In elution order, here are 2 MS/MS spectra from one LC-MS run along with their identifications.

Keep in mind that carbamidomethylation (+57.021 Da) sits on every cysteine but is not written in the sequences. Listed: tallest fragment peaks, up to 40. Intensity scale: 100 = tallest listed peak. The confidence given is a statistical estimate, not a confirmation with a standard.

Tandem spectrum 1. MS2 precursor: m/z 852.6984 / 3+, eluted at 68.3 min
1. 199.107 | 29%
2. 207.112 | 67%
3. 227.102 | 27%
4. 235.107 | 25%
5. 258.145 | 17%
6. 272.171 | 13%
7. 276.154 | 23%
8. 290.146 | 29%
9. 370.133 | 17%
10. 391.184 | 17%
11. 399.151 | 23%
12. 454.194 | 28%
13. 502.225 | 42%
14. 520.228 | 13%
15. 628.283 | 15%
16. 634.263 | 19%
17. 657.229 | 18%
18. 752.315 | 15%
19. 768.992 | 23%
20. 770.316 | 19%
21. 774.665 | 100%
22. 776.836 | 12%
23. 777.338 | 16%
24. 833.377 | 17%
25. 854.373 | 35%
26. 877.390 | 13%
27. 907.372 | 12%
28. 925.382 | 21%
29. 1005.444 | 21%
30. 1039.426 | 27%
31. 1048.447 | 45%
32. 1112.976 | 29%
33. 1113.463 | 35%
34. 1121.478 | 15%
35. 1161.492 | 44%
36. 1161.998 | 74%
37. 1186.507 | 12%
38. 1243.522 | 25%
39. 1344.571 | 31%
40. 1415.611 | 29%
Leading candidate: YAPEGDEEIHATGFNYQNEDEK
Assignment confidence: firm
Molecular formula: C110H154N28O43 | Monoisotopic mass: 2555.0725 Da | Neutral mass: 2555.073 Da
Fragment ions:
1. 199.107 | 29% <internal-PE-28>
2. 207.112 | 67% <a(2)>
3. 227.102 | 27% <internal-PE>
4. 235.107 | 25% <b(2)>
5. 258.145 | 17% <y(2)-18>
6. 272.171 | 13% <unknown>
7. 276.154 | 23% <y(2)>
8. 290.146 | 29% <unknown>
9. 370.133 | 17% <unknown>
10. 391.184 | 17% <y(3)>
11. 399.151 | 23% <internal-PEGD>
12. 454.194 | 28% <y(7)-18(2+)>
13. 502.225 | 42% <unknown>
14. 520.228 | 13% <y(4)>
15. 628.283 | 15% <unknown>
16. 634.263 | 19% <y(5)>
17. 657.229 | 18% <unknown>
18. 752.315 | 15% <unknown>
19. 768.992 | 23% <unknown>
20. 770.316 | 19% <unknown>
21. 774.665 | 100% <y(20)(3+)>
22. 776.836 | 12% <y(13)(2+)>
23. 777.338 | 16% <y(13)(2+) isotope>
24. 833.377 | 17% <y(14)(2+)>
25. 854.373 | 35% <unknown>
26. 877.390 | 13% <unknown>
27. 907.372 | 12% <y(7)-18>
28. 925.382 | 21% <y(7)>
29. 1005.444 | 21% <unknown>
30. 1039.426 | 27% <y(8)>
31. 1048.447 | 45% <y(18)(2+)>
32. 1112.976 | 29% <y(19)(2+)>
33. 1113.463 | 35% <unknown>
34. 1121.478 | 15% <unknown>
35. 1161.492 | 44% <y(20)(2+)>
36. 1161.998 | 74% <y(20)(2+) isotope>
37. 1186.507 | 12% <y(9)>
38. 1243.522 | 25% <y(10)>
39. 1344.571 | 31% <y(11)>
40. 1415.611 | 29% <y(12)>

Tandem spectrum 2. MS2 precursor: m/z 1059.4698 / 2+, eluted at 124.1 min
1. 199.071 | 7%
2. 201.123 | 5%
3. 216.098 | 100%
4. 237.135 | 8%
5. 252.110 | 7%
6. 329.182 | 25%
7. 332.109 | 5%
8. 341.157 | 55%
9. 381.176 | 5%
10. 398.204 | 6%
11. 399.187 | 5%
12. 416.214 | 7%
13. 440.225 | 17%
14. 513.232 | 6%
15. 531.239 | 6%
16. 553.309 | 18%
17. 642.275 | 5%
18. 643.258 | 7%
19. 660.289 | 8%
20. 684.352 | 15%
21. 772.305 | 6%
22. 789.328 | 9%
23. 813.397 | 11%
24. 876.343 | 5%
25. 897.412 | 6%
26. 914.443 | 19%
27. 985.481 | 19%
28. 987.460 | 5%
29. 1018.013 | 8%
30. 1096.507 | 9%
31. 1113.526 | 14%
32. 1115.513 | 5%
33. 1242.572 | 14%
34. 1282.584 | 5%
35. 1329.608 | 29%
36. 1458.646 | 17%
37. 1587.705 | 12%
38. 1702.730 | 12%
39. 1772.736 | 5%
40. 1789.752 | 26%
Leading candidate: TNISDEESEQATEMLVHNA
Assignment confidence: firm
Molecular formula: C85H136N24O37S | Monoisotopic mass: 2116.9219 Da | Protein's organism: Homo sapiens | Neutral mass: 2116.925 Da
Fragment ions:
1. 199.071 | 7% <b(2)-17>
2. 201.123 | 5% <internal-IS>
3. 216.098 | 100% <b(2)>
4. 237.135 | 8% <internal-VH>
5. 252.110 | 7% <internal-HN>
6. 329.182 | 25% <b(3)>
7. 332.109 | 5% <internal-SDE>
8. 341.157 | 55% <y(3)>
9. 381.176 | 5% <unknown>
10. 398.204 | 6% <b(4)-18>
11. 399.187 | 5% <b(4)-17>
12. 416.214 | 7% <b(4)>
13. 440.225 | 17% <y(4)>
14. 513.232 | 6% <b(5)-18>
15. 531.239 | 6% <b(5)>
16. 553.309 | 18% <y(5)>
17. 642.275 | 5% <b(6)-18>
18. 643.258 | 7% <b(6)-17>
19. 660.289 | 8% <b(6)>
20. 684.352 | 15% <y(6)>
21. 772.305 | 6% <b(7)-17>
22. 789.328 | 9% <b(7)>
23. 813.397 | 11% <y(7)>
24. 876.343 | 5% <b(8)>
25. 897.412 | 6% <y(8)-17>
26. 914.443 | 19% <y(8)>
27. 985.481 | 19% <y(9)>
28. 987.460 | 5% <unknown>
29. 1018.013 | 8% <unknown>
30. 1096.507 | 9% <y(10)-17>
31. 1113.526 | 14% <y(10)>
32. 1115.513 | 5% <unknown>
33. 1242.572 | 14% <y(11)>
34. 1282.584 | 5% <unknown>
35. 1329.608 | 29% <y(12)>
36. 1458.646 | 17% <y(13)>
37. 1587.705 | 12% <y(14)>
38. 1702.730 | 12% <y(15)>
39. 1772.736 | 5% <y(16)-17>
40. 1789.752 | 26% <y(16)>

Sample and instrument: The biological source of the sample is Homo sapiens. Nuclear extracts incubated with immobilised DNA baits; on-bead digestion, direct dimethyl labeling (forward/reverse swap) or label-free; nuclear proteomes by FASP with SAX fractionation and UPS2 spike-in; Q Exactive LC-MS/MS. Conditions of this sample: material: peripheral blood mononuclear cell nuclear extract; treatment: none (nuclear proteome); extract: nuclear extract, FASP digest; method: label-free, SAX fractionation; fraction: SAX pH 3. The method of fragmentation was HCD.